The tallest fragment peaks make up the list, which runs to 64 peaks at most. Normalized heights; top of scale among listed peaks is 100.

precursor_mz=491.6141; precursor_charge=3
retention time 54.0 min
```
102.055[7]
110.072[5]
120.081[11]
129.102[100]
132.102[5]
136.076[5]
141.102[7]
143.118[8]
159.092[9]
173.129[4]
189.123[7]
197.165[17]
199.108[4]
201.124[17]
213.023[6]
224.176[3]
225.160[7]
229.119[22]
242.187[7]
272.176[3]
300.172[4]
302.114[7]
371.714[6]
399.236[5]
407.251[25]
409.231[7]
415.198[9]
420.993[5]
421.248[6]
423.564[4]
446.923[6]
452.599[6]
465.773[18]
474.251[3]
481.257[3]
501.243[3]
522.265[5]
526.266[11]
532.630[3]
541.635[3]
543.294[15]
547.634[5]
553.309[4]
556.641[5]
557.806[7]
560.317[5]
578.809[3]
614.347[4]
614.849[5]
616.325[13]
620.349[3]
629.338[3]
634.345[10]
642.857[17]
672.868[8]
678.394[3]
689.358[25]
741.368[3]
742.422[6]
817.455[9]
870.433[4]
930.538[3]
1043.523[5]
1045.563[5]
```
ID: KIWDLKERTNVA
Posterior probability: 0.99
Alternatives: -
Chemical formula: C66H109N19O19; Calculated monoisotopic mass: 1471.8147 Da; Matched intensity: 35%; Bond coverage: 8 of 11; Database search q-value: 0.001; Observed mass: 1471.820 Da; Order taken from the database: R8-N10, V11-A12
Annotation:
189.123: y2
560.317: y5
689.358: y6
817.455: y7
409.231: y7++
930.538: y8
465.773: y8++
1045.563: y9
616.325: y10++
672.868: y11++
242.187: b2
543.294: b4
642.857: b10++
224.176: b2-H2O
225.160: b2-NH3
526.266: b4-NH3
634.345: b10-NH3++
415.198: internal-IWD
501.243: internal-ERTN
102.055: E immonium
159.092: W immonium

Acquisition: The biological source of the sample is Homo sapiens. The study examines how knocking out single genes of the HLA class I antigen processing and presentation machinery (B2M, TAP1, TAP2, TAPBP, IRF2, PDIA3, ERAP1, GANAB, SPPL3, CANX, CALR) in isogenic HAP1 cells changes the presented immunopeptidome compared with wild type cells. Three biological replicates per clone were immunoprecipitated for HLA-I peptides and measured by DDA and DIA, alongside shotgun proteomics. Recorded for this sample: strain: HAP1; material: cultured cells; extract: HLA class I immunopeptides (W6/32 immunoprecipitation). Digestion enzyme: none used. Data were collected with HCD fragmentation on Q Exactive HF.